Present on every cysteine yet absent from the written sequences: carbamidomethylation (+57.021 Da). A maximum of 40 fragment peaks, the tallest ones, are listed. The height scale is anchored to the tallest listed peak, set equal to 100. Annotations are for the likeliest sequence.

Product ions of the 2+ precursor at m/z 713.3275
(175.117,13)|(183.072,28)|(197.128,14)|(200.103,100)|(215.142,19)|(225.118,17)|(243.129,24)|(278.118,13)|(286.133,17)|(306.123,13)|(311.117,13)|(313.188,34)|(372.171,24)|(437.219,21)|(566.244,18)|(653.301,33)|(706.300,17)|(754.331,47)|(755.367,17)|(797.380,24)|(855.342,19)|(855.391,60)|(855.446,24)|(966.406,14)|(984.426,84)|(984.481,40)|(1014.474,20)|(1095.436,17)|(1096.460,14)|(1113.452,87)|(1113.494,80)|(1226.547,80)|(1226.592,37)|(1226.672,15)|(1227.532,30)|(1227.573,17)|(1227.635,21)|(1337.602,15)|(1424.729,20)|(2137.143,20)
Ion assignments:
- 175.117: y1 +R
- 437.219: y3 +FD
- 653.301: y5 +SE
- 754.331: y6 +T
- 855.391: y7 +T
- 984.426: y8 +E
- 1113.452: y9 +E
- 1226.547: y10 +L
- 200.103: b2 +AQ
- 313.188: b3 +L
- 966.406: y8-H2O
- 1096.460: y9-NH3
- 1337.602: y11-NH3
- 755.367: b7-H2O
Peptide call: AQLEETTSEFDR, probability 0.99
Explained intensity: 51%; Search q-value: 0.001; Source protein: Chaperonin GroEL (groEL, Q6HPC7); Location: 349-360; Organism: Bacillus thuringiensis; Residues the ladder does not order: A1-Q2, S8-E9, F10-D11

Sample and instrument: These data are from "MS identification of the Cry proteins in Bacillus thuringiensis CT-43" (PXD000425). Sample species: Bacillus thuringiensis. Sample details: strain: CT-43. Digestion: trypsin.